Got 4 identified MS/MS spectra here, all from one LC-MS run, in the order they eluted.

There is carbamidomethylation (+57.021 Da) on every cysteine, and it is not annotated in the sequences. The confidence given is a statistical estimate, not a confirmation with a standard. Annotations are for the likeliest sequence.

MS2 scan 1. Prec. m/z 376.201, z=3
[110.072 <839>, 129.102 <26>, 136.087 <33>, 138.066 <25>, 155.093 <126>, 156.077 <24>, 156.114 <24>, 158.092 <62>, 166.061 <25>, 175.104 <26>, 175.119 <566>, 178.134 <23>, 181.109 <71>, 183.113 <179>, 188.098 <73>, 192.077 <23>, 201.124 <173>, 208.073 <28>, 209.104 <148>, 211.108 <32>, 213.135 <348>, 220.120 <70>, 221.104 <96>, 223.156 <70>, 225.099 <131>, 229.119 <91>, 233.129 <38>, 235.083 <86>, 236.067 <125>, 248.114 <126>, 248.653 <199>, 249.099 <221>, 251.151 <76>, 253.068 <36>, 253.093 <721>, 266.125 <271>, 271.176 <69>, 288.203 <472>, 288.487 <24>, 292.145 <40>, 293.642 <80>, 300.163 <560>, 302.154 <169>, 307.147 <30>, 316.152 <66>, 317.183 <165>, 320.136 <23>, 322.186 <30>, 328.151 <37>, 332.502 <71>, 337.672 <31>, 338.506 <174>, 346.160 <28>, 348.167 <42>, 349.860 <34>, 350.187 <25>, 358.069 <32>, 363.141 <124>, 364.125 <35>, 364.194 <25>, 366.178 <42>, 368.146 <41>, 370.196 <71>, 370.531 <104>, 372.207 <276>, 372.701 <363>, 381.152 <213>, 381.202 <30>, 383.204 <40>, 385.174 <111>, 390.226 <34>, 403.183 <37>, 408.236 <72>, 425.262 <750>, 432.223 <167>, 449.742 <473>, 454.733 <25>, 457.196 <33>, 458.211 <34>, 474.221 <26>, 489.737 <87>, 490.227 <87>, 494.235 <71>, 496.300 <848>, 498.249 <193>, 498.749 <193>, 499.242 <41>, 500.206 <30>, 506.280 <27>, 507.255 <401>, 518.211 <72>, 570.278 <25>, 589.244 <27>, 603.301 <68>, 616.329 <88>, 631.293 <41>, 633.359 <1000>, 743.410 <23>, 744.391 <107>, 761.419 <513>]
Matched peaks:
H immonium	110.072
y1-NH3	158.092
y1	175.119
int. HA-CO	181.109
a2	201.124
int. HA	209.104
b2-H2O	211.108
y3 2+	213.135
int. HI-CO	223.156
int. DH-CO	225.099
b2	229.119
y4 2+	248.653
int. HI	251.151
int. DH	253.093
int. HQ	266.125
y2-NH3	271.176
y2	288.203
y7 3+	300.163
b5-H2O 2+	307.147
b5 2+	316.152
y5 2+	317.183
int. AHI	322.186
y8 3+	338.506
int. HAH	346.160
b3-H2O	348.167
b3	366.178
parent-H2O 3+	370.196
y6-NH3 2+	372.701
int. DHQ	381.152
int. HQH	403.183
y3-NH3	408.236
y3	425.262
y7 2+	449.742
int. HQHA	474.221
b4	494.235
y4	496.300
y8-H2O 2+	498.249
y8-H2O 2+ isotope	498.749
y8 2+	507.255
int. DHQH	518.211
a5	603.301
y5-NH3	616.329
b5	631.293
y5	633.359
y6-NH3	744.391
y6	761.419
Rank 1: LDHQHAHIR (near certain)

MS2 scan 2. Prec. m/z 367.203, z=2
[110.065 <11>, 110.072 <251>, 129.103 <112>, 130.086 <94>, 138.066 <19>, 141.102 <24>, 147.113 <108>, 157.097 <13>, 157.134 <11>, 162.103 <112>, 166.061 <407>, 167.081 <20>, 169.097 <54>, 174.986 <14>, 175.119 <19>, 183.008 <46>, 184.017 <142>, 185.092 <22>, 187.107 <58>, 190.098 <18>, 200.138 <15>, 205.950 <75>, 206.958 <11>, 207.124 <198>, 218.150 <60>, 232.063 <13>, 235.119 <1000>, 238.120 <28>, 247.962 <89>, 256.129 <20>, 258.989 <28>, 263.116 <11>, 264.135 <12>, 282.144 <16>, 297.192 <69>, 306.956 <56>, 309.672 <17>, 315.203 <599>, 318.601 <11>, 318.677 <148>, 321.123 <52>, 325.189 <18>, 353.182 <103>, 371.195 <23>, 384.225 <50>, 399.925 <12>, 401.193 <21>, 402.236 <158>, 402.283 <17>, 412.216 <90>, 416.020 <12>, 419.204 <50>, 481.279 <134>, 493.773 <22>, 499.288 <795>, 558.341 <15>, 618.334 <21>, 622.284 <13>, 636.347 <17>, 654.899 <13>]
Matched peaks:
H immonium	110.072
y1-H2O	129.103
y1-NH3	130.086
int. PA-CO	141.102
y1	147.113
int. PS-CO	157.097
int. PS-H2O	167.081
int. PA	169.097
int. PS	185.092
y2-H2O	200.138
a2	207.124
y2	218.150
b2	235.119
int. SPA-H2O	238.120
int. SPA	256.129
int. PSP-H2O	264.135
int. PSP	282.144
y3-H2O	297.192
y6-H2O 2+	309.672
y3	315.203
y6 2+	318.677
int. PSPA	353.182
y4-H2O	384.225
b4-H2O	401.193
y4	402.236
b4	419.204
y5-H2O	481.279
y5	499.288
y6-H2O	618.334
y6	636.347
Rank 1: PHPSPAK (near certain)

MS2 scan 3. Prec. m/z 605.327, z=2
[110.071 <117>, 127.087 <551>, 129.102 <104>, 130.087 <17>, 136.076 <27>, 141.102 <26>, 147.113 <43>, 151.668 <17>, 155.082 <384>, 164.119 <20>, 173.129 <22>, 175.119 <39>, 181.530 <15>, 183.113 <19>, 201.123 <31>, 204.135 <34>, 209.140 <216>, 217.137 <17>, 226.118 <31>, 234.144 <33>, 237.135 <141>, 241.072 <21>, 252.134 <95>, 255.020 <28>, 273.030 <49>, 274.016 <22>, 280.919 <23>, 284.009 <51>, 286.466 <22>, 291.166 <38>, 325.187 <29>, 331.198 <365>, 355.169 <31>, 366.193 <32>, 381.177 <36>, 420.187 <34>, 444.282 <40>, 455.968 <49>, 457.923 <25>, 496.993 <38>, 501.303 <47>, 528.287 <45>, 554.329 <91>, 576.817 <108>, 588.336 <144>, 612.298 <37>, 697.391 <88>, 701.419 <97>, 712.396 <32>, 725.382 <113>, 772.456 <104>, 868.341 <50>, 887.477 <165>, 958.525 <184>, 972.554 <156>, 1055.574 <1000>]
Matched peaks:
a2	127.087
y1-H2O	129.102
y1-NH3	130.087
y1	147.113
b2	155.082
int. LS-CO	173.129
int. LS-H2O	183.113
int. LS	201.123
y2	234.144
b3	252.134
y3	331.198
int. PPAD	381.177
b5-H2O	420.187
y4	444.282
y5	501.303
y11 2+	528.287
y12 2+	576.817
y6	588.336
y7	701.419
y8	772.456
y9	887.477
y10	958.525
y11	1055.574
Rank 1: GPPADALSGLPSK (near certain)

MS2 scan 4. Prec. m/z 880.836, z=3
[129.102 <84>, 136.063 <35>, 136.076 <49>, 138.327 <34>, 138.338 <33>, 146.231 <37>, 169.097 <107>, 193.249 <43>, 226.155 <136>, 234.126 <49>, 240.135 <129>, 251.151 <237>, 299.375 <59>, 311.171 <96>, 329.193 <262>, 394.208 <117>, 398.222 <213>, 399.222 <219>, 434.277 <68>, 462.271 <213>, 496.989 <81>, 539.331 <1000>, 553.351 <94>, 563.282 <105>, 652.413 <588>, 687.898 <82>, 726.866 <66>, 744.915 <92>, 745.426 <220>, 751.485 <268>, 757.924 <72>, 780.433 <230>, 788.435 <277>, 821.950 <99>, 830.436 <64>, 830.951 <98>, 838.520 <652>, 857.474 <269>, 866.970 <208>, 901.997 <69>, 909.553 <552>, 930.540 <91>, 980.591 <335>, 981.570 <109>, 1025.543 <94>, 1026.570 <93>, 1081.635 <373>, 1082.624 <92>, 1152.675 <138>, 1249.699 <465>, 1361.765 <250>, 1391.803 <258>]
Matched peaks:
int. AP	169.097
b2	226.155
int. APA	240.135
int. PAAA	311.171
y3	329.193
int. PPPGL	462.271
y5	539.331
int. PPEAPA	563.282
y6	652.413
y15-NH3 2+	687.898
b16 2+	744.915
y7	751.485
b17 2+	780.433
b8	788.435
b18-H2O 2+	821.950
b18 2+	830.951
y8	838.520
b19-H2O 2+	857.474
b20 2+	901.997
y9	909.553
y10	980.591
y11	1081.635
y12	1152.675
b13	1249.699
y15	1391.803
Rank 1: PKPPEAPAPPPGLPAAATAASVIPLPGR (very likely)

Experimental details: The origin of the sample is Homo sapiens. Ion dissociation was performed by HCD.